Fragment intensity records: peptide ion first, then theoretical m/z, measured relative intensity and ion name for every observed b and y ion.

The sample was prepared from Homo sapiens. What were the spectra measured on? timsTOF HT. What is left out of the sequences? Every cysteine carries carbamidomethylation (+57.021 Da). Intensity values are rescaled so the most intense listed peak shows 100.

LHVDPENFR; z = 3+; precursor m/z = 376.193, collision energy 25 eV
m/z 251.150 | y 18.2 | annotation b2
m/z 322.187 | y 10.4 | annotation y2
m/z 350.219 | y 14.1 | annotation b3
m/z 436.230 | y 100.0 | annotation y3
m/z 465.246 | y 52.8 | annotation b4
m/z 562.298 | y 13.5 | annotation b5
m/z 565.273 | y 51.6 | annotation y4
m/z 691.341 | y 15.7 | annotation b6

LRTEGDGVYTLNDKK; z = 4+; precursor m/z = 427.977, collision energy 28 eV
m/z 275.208 | y 37.9 | annotation y2
m/z 365.180 | y 31.8 | annotation b7++
m/z 371.240 | y 32.6 | annotation b3
m/z 390.235 | y 68.2 | annotation y3
m/z 500.283 | y 50.0 | annotation b4
m/z 504.278 | y 72.7 | annotation y4
m/z 557.304 | y 25.8 | annotation b5
m/z 617.362 | y 49.2 | annotation y5
m/z 672.331 | y 100.0 | annotation b6
m/z 718.409 | y 69.7 | annotation y6
m/z 729.353 | y 32.6 | annotation b7
m/z 881.473 | y 24.2 | annotation y7
m/z 991.484 | y 33.3 | annotation b9

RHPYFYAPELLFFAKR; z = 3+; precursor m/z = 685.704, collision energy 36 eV
m/z 261.163 | y 1.3 | annotation y4++
m/z 277.645 | y 4.4 | annotation b4++
m/z 294.167 | y 7.5 | annotation b2
m/z 303.214 | y 7.1 | annotation y2
m/z 334.698 | y 4.9 | annotation y5++
m/z 351.180 | y 15.2 | annotation b5++
m/z 374.251 | y 12.4 | annotation y3
m/z 391.220 | y 2.1 | annotation b3
m/z 391.240 | y 7.7 | annotation y6++
m/z 432.711 | y 31.4 | annotation b6++
m/z 447.782 | y 7.5 | annotation y7++
m/z 468.230 | y 23.4 | annotation b7++
m/z 512.303 | y 2.1 | annotation y8++
m/z 516.756 | y 11.5 | annotation b8++
m/z 521.319 | y 40.5 | annotation y4
m/z 554.283 | y 11.4 | annotation b4
m/z 560.829 | y 32.2 | annotation y9++
m/z 581.277 | y 12.5 | annotation b9++
m/z 596.348 | y 8.2 | annotation y10++
m/z 637.819 | y 3.9 | annotation b10++
m/z 668.388 | y 100.0 | annotation y5
m/z 677.880 | y 2.3 | annotation y11++
m/z 694.362 | y 4.1 | annotation b11++
m/z 701.352 | y 55.5 | annotation b5
m/z 751.414 | y 2.9 | annotation y12++
m/z 767.896 | y 1.5 | annotation b12++
m/z 781.472 | y 52.3 | annotation y6
m/z 832.945 | y 1.3 | annotation y13++
m/z 841.430 | y 1.4 | annotation b13++
m/z 864.415 | y 24.6 | annotation b6
m/z 881.472 | y 4.6 | annotation y14++
m/z 894.556 | y 31.2 | annotation y7
m/z 935.452 | y 84.8 | annotation b7
m/z 940.996 | y 2.7 | annotation b15++
m/z 950.001 | y 3.5 | annotation y15++
m/z 1023.599 | y 26.7 | annotation y8
m/z 1120.651 | y 44.4 | annotation y9
m/z 1161.548 | y 11.6 | annotation b9
m/z 1191.688 | y 9.5 | annotation y10
m/z 1274.632 | y 4.6 | annotation b10
m/z 1354.752 | y 1.5 | annotation y11
m/z 1387.716 | y 3.8 | annotation b11
m/z 1501.820 | y 0.9 | annotation y12
m/z 1534.784 | y 1.7 | annotation b12

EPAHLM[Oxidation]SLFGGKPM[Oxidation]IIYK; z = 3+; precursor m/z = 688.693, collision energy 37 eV
m/z 310.176 | y 72.9 | annotation y2
m/z 348.163 | y 38.9 | annotation b6++
m/z 423.260 | y 21.6 | annotation y3
m/z 435.199 | y 50.3 | annotation b4
m/z 511.789 | y 100.0 | annotation y9++
m/z 548.283 | y 34.6 | annotation b5
m/z 585.323 | y 24.9 | annotation y10++
m/z 642.824 | y 52.4 | annotation b12++
m/z 683.380 | y 40.6 | annotation y5
m/z 685.381 | y 26.5 | annotation y12++
m/z 695.318 | y 37.8 | annotation b6
m/z 764.868 | y 29.2 | annotation b14++
m/z 780.432 | y 45.4 | annotation y6
m/z 782.350 | y 20.5 | annotation b7
m/z 815.441 | y 58.9 | annotation y14++
m/z 895.434 | y 22.2 | annotation b8
m/z 908.527 | y 15.7 | annotation y7
m/z 919.489 | y 29.2 | annotation y16++
m/z 965.549 | y 22.7 | annotation y8
m/z 1022.570 | y 24.3 | annotation y9
m/z 1156.546 | y 16.8 | annotation b11
m/z 1169.639 | y 15.7 | annotation y10

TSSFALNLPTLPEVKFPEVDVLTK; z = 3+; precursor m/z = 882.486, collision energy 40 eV
m/z 276.119 | y 11.0 | annotation b3
m/z 361.245 | y 25.2 | annotation y3
m/z 423.187 | y 6.8 | annotation b4
m/z 460.313 | y 11.9 | annotation y4
m/z 494.225 | y 10.2 | annotation b5
m/z 575.340 | y 12.8 | annotation y5
m/z 588.337 | y 20.3 | annotation y10++
m/z 607.309 | y 25.2 | annotation b6
m/z 637.871 | y 18.5 | annotation y11++
m/z 674.408 | y 9.9 | annotation y6
m/z 702.393 | y 10.8 | annotation y12++
m/z 721.352 | y 27.4 | annotation b7
m/z 750.919 | y 30.0 | annotation y13++
m/z 803.451 | y 13.0 | annotation y7
m/z 807.461 | y 6.8 | annotation y14++
m/z 834.436 | y 12.1 | annotation b8
m/z 873.477 | y 12.4 | annotation b16++
m/z 900.504 | y 8.4 | annotation y8
m/z 906.511 | y 100.0 | annotation y16++
m/z 931.488 | y 13.7 | annotation b9
m/z 963.053 | y 22.1 | annotation y17++
m/z 1020.075 | y 23.6 | annotation y18++
m/z 1047.572 | y 24.5 | annotation y9
m/z 1076.617 | y 24.1 | annotation y19++
m/z 1112.135 | y 42.2 | annotation y20++
m/z 1145.620 | y 9.9 | annotation b11
m/z 1175.667 | y 9.3 | annotation y10
m/z 1185.670 | y 13.7 | annotation y21++
m/z 1229.186 | y 19.4 | annotation y22++
m/z 1274.735 | y 12.6 | annotation y11
m/z 1403.778 | y 13.2 | annotation y12
m/z 1500.831 | y 8.6 | annotation y13

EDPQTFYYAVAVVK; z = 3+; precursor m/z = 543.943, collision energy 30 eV
m/z 246.181 | y 30.7 | annotation y2
m/z 342.130 | y 11.5 | annotation b3
m/z 345.250 | y 47.4 | annotation y3
m/z 375.231 | y 19.8 | annotation y7++
m/z 416.287 | y 42.5 | annotation y4
m/z 470.188 | y 17.4 | annotation b4
m/z 515.355 | y 44.0 | annotation y5
m/z 571.236 | y 43.0 | annotation b5
m/z 586.392 | y 100.0 | annotation y6
m/z 693.377 | y 22.4 | annotation y12++
m/z 718.304 | y 25.5 | annotation b6
m/z 749.456 | y 70.3 | annotation y7
m/z 881.368 | y 21.6 | annotation b7
m/z 912.519 | y 40.9 | annotation y8
m/z 1044.431 | y 18.0 | annotation b8
m/z 1059.587 | y 10.2 | annotation y9
m/z 1115.468 | y 8.6 | annotation b9
m/z 1160.635 | y 16.4 | annotation y10